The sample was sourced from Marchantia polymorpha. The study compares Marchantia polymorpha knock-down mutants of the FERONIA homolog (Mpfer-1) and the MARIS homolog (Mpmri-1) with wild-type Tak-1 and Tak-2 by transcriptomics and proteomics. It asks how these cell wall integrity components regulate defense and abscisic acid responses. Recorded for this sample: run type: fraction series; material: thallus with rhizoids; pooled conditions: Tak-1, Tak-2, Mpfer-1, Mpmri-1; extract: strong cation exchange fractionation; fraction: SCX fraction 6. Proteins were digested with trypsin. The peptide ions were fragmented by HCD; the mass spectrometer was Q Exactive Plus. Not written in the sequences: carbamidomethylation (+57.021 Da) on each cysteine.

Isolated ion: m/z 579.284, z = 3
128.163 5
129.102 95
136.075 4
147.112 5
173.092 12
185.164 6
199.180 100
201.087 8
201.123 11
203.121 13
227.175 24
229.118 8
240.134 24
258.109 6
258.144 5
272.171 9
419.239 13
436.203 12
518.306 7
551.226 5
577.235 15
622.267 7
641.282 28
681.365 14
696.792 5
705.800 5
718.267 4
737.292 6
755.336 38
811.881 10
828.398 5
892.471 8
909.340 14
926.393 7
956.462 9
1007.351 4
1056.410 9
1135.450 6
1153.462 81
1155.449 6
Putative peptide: LIVEKPFGDDADSSDK, high, 99%
Mods: none
Formula: C75H118N18O29
Calculated mass: 1734.8312 Da
Share of listed intensity explained: 79%
Measured neutral mass: 1734.830 Da
Marked peaks:
- y1-H2O, 129.102
- y1, 147.112
- a2, 199.180
- VE-CO internal, 201.123
- b2, 227.175
- VE internal, 229.118
- EK-H2O internal, 240.134
- EK internal, 258.144
- y4, 436.203
- y5, 551.226
- y11 2+, 577.235
- y6, 622.267
- y12 2+, 641.282
- y13-H2O 2+, 696.792
- y13 2+, 705.800
- y7, 737.292
- y14 2+, 755.336
- y15 2+, 811.881
- y9, 909.340
- y10, 1056.410
- y11-H2O, 1135.450
- y11, 1153.462
Apparently also in the isolation window: AEGAM(ox)YVFPR/2 at m/z 578.78, with b2 201.087, b3 258.109, y2 272.171, y3 419.239, y4 518.306, y5 681.365, y8 956.462